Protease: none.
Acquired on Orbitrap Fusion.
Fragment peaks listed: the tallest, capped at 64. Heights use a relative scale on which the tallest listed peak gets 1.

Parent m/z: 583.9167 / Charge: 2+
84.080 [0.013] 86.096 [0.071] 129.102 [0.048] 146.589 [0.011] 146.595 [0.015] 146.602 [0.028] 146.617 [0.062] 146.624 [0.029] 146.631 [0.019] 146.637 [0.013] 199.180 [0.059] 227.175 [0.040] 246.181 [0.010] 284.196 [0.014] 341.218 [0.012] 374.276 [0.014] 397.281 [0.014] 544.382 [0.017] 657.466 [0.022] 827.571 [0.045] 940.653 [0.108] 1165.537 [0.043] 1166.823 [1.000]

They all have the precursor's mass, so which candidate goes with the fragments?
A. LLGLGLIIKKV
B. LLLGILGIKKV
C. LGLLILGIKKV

B, that is, LLLGILGIKKV.

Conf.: 99%
Identified fragments:
* 1166.823 = p
* 940.653 = y9
* 86.096 = L/I immonium
* 199.180 = a2
* 827.571 = y8
* 227.175 = b2
* 657.466 = y6
* 544.382 = y5
* 374.276 = y3
* 284.196 = internal-LLG
* 397.281 = b4
* 84.080 = K-NH3 immonium
* 341.218 = internal-GILG
* 246.181 = y2